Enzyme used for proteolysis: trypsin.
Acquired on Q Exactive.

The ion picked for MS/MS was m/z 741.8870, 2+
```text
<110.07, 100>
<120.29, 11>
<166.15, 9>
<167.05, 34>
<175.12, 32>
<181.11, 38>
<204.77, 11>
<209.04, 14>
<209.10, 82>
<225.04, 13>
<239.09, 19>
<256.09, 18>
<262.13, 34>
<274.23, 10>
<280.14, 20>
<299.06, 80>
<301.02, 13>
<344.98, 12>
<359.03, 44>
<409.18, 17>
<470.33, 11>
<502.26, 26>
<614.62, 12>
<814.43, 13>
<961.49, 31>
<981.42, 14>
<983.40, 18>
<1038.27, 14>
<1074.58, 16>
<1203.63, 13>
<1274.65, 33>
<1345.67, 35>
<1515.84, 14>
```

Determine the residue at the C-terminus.
R (arginine).

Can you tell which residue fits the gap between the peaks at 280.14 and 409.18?
The residue mass of glutamate (E) is 129.04, which matches the gap of 129.04.

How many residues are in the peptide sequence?
The peptide is 13 residues long.

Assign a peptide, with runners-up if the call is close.
  HAAELFQLAPTER (confidence 0.99)

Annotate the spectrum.
imm(H) = 110.07; y1 = 175.12; a2 = 181.11; b2 = 209.10; b3-H2O = 262.13; b3 = 280.14; b4 = 409.18; y4 = 502.26; y7 = 814.43; y8 = 961.49; y9 = 1074.58; y10 = 1203.63; y11 = 1274.65

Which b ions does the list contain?
b2, b3 and b4.

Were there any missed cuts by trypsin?
Count: 0.

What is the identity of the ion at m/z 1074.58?
The ion observed at m/z 1074.58 is y9. It represents the last 9 residues (LFQLAPTER), charge 1+.